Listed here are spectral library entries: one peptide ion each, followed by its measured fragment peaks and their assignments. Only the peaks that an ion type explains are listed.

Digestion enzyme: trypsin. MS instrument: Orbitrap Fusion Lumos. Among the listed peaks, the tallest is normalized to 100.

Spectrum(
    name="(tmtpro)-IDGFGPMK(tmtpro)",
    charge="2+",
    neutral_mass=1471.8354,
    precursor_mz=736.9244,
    masses=np.array([305.214,390.303,418.298,451.319,533.325,582.358,590.346,679.412,727.917,794.436,883.502,891.486,940.523,994.537,1022.529,1037.535,1055.550]),
    heights=np.array([38,44,56,64,99,6,32,67,11,54,15,10,100,12,24,4,51]),
    ion=["cleaved tag","a1","b1","y1","b2","y2","b3","y3","p-H2O^2+","b5","y5","b6","y6","a7","b7","y7-H2O","y7"]
)
Probability: 0.99

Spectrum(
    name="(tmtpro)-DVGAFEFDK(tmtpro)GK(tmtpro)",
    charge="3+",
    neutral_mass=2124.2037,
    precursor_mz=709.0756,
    masses=np.array([305.214,420.240,451.320,470.823,491.314,508.341,519.310,576.331,619.368,647.367,703.075,775.452,794.434,853.493,923.480,940.641,1185.561,1606.889]),
    heights=np.array([63,86,100,55,14,43,23,26,14,44,19,14,18,27,34,25,45,17]),
    ion=["cleaved tag","b1","y1","y3^2+","a2","y2","b2","b3","a4","b4","p-H2O^3+","y8^2+","b5","y10^2+","b6","y3","b8","y9"]
)
Probability: 0.99

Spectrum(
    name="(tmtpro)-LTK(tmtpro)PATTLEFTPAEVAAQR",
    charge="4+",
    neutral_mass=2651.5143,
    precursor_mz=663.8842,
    masses=np.array([120.080,298.138,305.213,421.227,445.250,476.326,560.370,610.893,652.413,661.419,673.360,717.961,744.398,782.483,841.449,856.017,942.498,1089.571]),
    heights=np.array([34,8,15,23,17,71,26,25,41,37,25,23,17,83,100,19,11,11]),
    ion=["imm. F","int PAE","cleaved tag","y8^2+","y4","b3^2+","b5^2+","b6^2+","b7-H2O^2+","b7^2+","y6","b8^2+","y7","b9^2+","y8","b10^2+","y9","y10"]
)
Probability: 0.99

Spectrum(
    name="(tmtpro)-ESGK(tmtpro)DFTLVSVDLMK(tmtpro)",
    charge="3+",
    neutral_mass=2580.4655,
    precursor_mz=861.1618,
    masses=np.array([305.214,434.256,451.319,505.809,521.288,563.322,582.359,636.857,678.376,687.381,695.444,734.920,743.922,793.457,810.470,827.969,828.469,836.974,877.497,909.539,944.021,996.570,1000.561,1001.065,1074.610,1095.640,1125.638,1208.726,1456.840,1457.838,1571.862,1585.906]),
    heights=np.array([21,29,98,7,11,79,63,25,17,64,63,15,100,100,64,27,34,31,22,25,81,79,18,25,8,28,10,11,9,9,7,9]),
    ion=["cleaved tag","b1","y1","b4^2+","b2","b5^2+","y2","b6^2+","b7-H2O^2+","b7^2+","y3","b8-H2O^2+","b8^2+","b9^2+","y4","b10-H2O^2+","b10-H2O^2+ M+1","b10^2+","b11-H2O^2+","y5","b12^2+","y6","b13^2+","b13^2+ M+1","y14^2+","y7","b5","y8","y10","y10 M+1","y11","b9"]
)
Probability: 0.99